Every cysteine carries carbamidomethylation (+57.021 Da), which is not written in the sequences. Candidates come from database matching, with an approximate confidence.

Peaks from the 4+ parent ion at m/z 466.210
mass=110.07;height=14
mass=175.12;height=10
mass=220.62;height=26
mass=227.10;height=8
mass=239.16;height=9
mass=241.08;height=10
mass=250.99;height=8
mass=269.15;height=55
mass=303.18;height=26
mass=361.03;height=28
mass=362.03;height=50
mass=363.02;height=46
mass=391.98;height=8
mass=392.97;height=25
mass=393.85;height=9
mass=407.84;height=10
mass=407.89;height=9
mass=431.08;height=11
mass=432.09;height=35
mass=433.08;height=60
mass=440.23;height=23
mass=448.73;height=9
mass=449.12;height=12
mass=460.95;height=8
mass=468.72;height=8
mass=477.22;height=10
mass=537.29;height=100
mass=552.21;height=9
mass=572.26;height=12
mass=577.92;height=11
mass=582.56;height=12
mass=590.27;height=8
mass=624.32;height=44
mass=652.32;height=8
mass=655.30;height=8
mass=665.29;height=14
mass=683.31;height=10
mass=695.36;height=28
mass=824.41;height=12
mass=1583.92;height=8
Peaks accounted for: 175.12: y1, 303.18: y2, 440.23: y3, 220.62: y3^2+, 537.29: y4, 269.15: y4^2+, 624.32: y5, 695.36: y6, 824.41: y7, 477.22: y8^2+, 590.27: y10^2+, 393.85: y10^3+, 683.31: b6, 665.29: b6-H2O, 655.30: a6, 227.10: int(PE), 110.07: immonium H
Rank 1: [Acetyl]-LSEHSSPEEEASPHQR (0.99)
Theoretical neutral mass: 1860.8238 Da
Intensity explained: 50%
Protein match: Protein phosphatase 1 regulatory subunit 1B (PPP1R1B, Q9UD71)
Residues: 41-56
Species: Homo sapiens
Residues the ladder does not order: L1-S6, P7-E8

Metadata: The biological source of the sample is Homo sapiens. Protease: trypsin. Fragmentation mode: HCD.